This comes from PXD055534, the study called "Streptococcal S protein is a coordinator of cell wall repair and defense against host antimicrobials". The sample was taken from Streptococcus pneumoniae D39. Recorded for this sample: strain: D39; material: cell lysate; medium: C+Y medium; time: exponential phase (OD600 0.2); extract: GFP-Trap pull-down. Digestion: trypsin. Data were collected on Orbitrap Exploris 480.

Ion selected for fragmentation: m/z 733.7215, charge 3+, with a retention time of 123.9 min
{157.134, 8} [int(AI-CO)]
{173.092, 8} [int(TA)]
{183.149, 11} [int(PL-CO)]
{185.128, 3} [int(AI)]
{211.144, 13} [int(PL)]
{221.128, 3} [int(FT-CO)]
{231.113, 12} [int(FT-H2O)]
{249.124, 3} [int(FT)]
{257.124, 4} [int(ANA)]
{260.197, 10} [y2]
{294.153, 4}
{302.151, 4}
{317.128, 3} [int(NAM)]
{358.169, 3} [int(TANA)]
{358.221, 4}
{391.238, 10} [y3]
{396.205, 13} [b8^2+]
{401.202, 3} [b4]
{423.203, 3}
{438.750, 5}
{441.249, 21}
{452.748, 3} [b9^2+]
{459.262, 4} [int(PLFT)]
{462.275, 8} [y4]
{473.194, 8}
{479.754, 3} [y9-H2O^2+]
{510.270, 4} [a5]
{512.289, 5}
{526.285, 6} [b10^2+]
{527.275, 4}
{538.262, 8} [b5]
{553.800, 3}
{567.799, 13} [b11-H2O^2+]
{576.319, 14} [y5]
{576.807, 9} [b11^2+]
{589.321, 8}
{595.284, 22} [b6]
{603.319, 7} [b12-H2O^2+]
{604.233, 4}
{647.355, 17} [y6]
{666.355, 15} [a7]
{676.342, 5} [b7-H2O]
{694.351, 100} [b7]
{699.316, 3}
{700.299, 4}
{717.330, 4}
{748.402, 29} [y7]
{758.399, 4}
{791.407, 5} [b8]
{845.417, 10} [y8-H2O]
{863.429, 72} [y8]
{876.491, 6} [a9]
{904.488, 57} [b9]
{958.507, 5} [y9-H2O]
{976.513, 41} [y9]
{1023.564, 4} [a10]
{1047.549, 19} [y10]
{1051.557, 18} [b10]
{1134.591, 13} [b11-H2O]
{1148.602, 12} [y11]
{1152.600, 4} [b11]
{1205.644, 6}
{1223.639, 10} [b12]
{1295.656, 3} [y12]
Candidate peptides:
* SAIEHGVPLFTALDTANAMLK	0.99
Calculated monoisotopic mass: 2198.1405 Da | Explained intensity: 87% | Bonds covered: 16 of 20 | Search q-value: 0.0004 | Protein match: Carbamoyl phosphate synthase large chain (carB, Q04K48) | Position in protein: 1026-1046 | Protein's organism: Streptococcus pneumoniae